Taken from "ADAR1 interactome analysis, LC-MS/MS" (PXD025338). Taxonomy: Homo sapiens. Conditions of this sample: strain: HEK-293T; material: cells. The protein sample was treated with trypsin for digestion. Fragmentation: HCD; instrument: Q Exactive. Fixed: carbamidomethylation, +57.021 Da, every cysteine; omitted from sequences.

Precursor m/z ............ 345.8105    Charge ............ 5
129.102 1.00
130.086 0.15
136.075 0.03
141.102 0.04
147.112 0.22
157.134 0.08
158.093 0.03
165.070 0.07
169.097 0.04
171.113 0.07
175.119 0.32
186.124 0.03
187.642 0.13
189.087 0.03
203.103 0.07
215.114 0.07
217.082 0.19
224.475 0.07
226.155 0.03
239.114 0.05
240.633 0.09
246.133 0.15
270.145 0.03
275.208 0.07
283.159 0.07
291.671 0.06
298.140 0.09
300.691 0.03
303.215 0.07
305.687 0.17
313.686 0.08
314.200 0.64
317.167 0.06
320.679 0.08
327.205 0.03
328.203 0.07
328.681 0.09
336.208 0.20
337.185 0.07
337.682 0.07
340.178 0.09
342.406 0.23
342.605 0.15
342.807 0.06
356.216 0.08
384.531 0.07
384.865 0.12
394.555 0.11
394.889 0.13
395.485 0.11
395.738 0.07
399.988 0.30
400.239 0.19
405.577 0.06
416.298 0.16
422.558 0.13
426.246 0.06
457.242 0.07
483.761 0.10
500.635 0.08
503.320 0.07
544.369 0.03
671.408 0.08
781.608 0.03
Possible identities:
  KPTAIKTEGKPAEVKK (prob. 0.99)
Mass error: -2.0 ppm | Intensity explained: 35% | Species: Homo sapiens | Residues the ladder does not order: K1-P2, A4-I5, K6-K10, P11-A12
Peak assignments: 129.102 is y1-H2O, 342.406 is precursor-NH3^5, 147.112 is y1, 336.208 is y6^2, 342.605 is precursor-NH3^5 M+1, 130.086 is y1-NH3, 187.642 is y3^2, 671.408 is y6, 500.635 is y14^3, 275.208 is y2, 503.320 is y4, 224.475 is y6^3, 342.807 is precursor-NH3^5 M+2, 405.577 is y11^3, 226.155 is b2, 327.205 is b3